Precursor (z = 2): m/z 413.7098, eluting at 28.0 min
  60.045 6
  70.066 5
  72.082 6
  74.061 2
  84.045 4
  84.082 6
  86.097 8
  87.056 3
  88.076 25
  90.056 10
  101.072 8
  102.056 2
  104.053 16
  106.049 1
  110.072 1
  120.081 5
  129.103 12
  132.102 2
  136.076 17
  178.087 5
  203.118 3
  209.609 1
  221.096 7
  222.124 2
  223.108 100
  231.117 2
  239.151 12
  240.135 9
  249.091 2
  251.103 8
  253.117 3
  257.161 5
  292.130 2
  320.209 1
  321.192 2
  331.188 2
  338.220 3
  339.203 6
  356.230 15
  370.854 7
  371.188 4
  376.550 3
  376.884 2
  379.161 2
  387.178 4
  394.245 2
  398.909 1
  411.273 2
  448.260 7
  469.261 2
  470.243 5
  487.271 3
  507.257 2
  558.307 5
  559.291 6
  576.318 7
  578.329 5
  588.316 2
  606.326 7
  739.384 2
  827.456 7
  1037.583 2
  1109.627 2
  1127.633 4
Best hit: SYQKVMA [90%]
Formula: C36H59N9O11S
Calculated monoisotopic mass: 825.4055 Da
Mass error: -0.5 ppm
Matched intensity: 60%
Peak annotations: 60.045 -> a1, 72.082 -> V immonium, 84.045 -> Q-NH3 immonium, 84.082 -> K-NH3 immonium, 90.056 -> y1, 101.072 -> Q immonium, 104.053 -> M immonium, 136.076 -> Y immonium, 221.096 -> y2, 223.108 -> a2, 231.117 -> int VM, 251.103 -> b2, 257.161 -> int QK, 292.130 -> int YQ, 356.230 -> int QKV, 379.161 -> b3, 448.260 -> y4, 487.271 -> int QKVM, 507.257 -> b4, 559.291 -> y5-NH3, 576.318 -> y5, 578.329 -> a5, 588.316 -> b5-H2O, 606.326 -> b5, 739.384 -> y6

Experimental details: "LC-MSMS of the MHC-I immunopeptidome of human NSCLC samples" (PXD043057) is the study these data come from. Sample source (organism): Homo sapiens. Sample conditions: material: lung tumor tissue; clinical group: non-small cell lung carcinoma; extract: MHC class I immunoprecipitation (W6/32), eluted peptides. Note that the peptides were measured with no protease digestion. The data come from orbitrap.